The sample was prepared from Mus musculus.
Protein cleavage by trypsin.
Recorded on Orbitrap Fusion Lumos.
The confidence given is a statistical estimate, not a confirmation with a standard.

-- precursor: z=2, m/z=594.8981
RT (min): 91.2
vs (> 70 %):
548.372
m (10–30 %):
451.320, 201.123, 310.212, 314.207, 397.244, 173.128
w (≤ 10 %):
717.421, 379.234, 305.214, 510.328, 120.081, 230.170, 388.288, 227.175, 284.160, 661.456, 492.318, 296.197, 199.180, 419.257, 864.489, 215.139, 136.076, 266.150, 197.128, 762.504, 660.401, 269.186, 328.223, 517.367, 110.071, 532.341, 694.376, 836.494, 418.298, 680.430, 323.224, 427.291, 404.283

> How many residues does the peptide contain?
Its length is 8 residues.

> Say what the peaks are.
451.32 is y1+ +K[TMTpro]; 548.37 is y2+ +P; 661.46 is y3+ +I; 762.50 is y4+ +T; 201.12 is b2+ +SI; 314.21 is b3+ +I; 427.29 is b4+ +L; 296.20 is b3-H2O+; 510.33 is b5-H2O+; 173.13 is a2+; 197.13 is internal-LT-H2O; 199.18 is internal-II-CO; 215.14 is internal-LT; 227.18 is internal-II; 310.21 is internal-ILT-H2O; 328.22 is internal-ILT; 305.21 is whole tag

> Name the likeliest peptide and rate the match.
SIILTIPK[TMTpro]
Confidence in the match: high